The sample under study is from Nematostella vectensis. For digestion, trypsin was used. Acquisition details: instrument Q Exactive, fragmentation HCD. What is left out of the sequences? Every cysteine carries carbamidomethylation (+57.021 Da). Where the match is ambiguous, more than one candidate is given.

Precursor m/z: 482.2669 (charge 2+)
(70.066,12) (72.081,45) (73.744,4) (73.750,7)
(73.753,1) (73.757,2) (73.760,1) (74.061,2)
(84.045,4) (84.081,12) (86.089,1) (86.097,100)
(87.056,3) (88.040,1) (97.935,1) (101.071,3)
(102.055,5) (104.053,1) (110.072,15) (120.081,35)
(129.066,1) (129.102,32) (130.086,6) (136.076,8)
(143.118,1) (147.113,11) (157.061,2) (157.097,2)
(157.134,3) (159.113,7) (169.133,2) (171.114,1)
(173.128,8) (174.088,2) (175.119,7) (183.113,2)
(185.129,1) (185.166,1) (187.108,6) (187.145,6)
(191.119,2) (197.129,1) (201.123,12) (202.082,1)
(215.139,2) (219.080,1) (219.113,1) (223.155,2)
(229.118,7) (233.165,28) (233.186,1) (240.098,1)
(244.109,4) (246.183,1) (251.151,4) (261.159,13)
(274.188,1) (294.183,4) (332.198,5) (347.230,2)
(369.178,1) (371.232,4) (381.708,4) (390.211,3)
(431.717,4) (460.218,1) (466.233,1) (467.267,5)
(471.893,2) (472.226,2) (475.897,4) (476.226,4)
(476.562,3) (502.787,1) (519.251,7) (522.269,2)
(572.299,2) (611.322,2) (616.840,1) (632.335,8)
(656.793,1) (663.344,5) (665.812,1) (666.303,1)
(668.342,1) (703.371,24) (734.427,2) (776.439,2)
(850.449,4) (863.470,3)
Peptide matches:
- IFAIESQR (confident)
PTMs: none | Molecular formula: C43H70N12O13 | Calculated monoisotopic mass: 962.5185 Da | Matched intensity: 45% | Bonds covered: 6 of 7 | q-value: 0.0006 | Source protein: Dynein heavy chain, cytoplasmic (NEMVEDRAFT_v1g241316, A7RXA1) | Species: Nematostella vectensis | Measured neutral mass: 962.519 Da
Peaks accounted for:
84.045: E-H2O immonium
86.097: L/I immonium
101.071: Q immonium
102.055: E immonium
120.081: F immonium
157.134: internal AI-CO
175.119: y1
185.129: internal AI
191.119: internal FA-CO
219.113: internal FA
233.165: a2
261.159: b2
332.198: b3
390.211: y3
519.251: y4
632.335: y5
703.371: y6
850.449: y7